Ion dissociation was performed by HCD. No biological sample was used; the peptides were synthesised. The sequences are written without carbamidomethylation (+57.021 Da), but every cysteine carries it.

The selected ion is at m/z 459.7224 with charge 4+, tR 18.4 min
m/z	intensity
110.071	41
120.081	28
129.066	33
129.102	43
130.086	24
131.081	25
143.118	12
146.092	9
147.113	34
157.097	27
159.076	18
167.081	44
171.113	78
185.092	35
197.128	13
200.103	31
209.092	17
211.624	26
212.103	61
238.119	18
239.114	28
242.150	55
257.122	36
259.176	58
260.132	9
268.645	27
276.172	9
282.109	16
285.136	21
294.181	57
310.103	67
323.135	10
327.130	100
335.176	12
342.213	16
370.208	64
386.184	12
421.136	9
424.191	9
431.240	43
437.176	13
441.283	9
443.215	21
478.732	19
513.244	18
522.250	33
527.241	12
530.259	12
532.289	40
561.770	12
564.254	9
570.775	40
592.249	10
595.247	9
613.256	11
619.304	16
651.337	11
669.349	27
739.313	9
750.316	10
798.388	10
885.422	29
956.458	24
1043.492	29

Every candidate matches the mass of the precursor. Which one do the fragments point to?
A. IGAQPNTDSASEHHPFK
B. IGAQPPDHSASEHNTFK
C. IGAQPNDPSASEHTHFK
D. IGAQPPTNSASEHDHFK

C: IGAQPNDPSASEHTHFK. Per candidate, the matched b and y ions number 5 for A, 5 for B, 17 for C and 6 for D.

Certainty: 0.99
Labelled peaks: 147.113 [y_1+]; 294.181 [y_2+]; 431.240 [y_3+]; 532.289 [y_4+]; 669.349 [y_5+]; 335.176 [y_5++]; 798.388 [y_6+]; 885.422 [y_7+]; 443.215 [y_7++]; 956.458 [y_8+]; 478.732 [y_8++]; 1043.492 [y_9+]; 522.250 [y_9++]; 570.775 [y_10++]; 171.113 [b_2+]; 242.150 [b_3+]; 370.208 [b_4+]; 129.102 [y_1-H2O+]; 130.086 [y_1-NH3+]; 276.172 [y_2-H2O+]; 651.337 [y_5-H2O+]; 513.244 [y_9-H2O++]; 561.770 [y_10-H2O++]; 143.118 [a_2+]; 342.213 [a_4+]; 129.066 [int(GA)]; 131.081 [int(SA-CO)]; 157.097 [int(PS-CO)]; 159.076 [int(SA)]; 167.081 [int(PS-H2O)]; 185.092 [int(PS)]; 200.103 [int(AQ)]; 212.103 [int(PN)]; 239.114 [int(HT)]; 257.122 [int(GAQ)]; 285.136 [int(HF)]; 327.130 [int(PND)]; 386.184 [int(THF)]; 110.071 [imm(H)]; 120.081 [imm(F)]